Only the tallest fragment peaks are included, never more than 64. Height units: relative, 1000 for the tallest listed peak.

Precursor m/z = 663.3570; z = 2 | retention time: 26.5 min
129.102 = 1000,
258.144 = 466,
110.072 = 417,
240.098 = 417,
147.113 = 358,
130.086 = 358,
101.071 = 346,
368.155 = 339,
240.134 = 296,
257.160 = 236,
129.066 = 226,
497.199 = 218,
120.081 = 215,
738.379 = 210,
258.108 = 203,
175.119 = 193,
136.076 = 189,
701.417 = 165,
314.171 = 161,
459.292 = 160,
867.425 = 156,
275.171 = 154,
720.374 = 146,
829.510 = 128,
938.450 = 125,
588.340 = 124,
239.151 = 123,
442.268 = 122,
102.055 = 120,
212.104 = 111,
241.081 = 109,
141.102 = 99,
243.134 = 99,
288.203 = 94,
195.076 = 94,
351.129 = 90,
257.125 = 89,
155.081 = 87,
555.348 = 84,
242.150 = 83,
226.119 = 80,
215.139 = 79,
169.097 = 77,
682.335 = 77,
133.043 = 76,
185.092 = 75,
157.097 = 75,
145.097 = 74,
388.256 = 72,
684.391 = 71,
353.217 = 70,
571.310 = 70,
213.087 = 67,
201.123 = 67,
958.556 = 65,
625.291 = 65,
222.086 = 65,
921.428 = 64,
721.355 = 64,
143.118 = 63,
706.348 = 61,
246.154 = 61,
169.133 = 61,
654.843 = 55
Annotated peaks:
Imm-Q	101.071
Imm-E	102.055
y1-H2O	129.102
y1-NH3	130.086
y1	147.113
a2	212.104
int(LE-CO)	215.139
b2-H2O	222.086
b2	240.098
int(LQ)	242.150
int(LE)	243.134
int(QQ)	257.125
y2-H2O	257.160
int(QE)	258.108
y2-NH3	258.144
y2	275.171
int(LEA)	314.171
b3-NH3	351.129
b3	368.155
y3	388.256
y4-NH3	442.268
y4	459.292
b4	497.199
y5-NH3	571.310
y5	588.340
b5	625.291
precursor-NH3 2+	654.843
y6-NH3	684.391
y6	701.417
b6-H2O	720.374
b6-NH3	721.355
b6	738.379
y7	829.510
b7	867.425
b8-NH3	921.428
b8	938.450
y8	958.556
Leading candidate: [Gln->pyro-Glu]-QQQEKLEALQK
Assignment confidence: 0.99
Elemental formula: C57H96N16O20; Monoisotopic mass: 1324.6987 Da; Precursor error: +0.6 ppm; Intensity explained: 68%; Protein match: ATPase MORC2 (MORC2, Q9Y6X9); Protein positions: 570-580; Organism: Homo sapiens; Residues the ladder does not order: Q1-Q2

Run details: The biological material was derived from Homo sapiens. Sample details: strain: primary human umbilical vein endothelial cells (HUVEC); material: cells; extract: nuclear protein fraction; treatment: untreated control; method: Q Exactive, data-dependent label-free. The peptides result from digestion with trypsin. Fragmentation | HCD.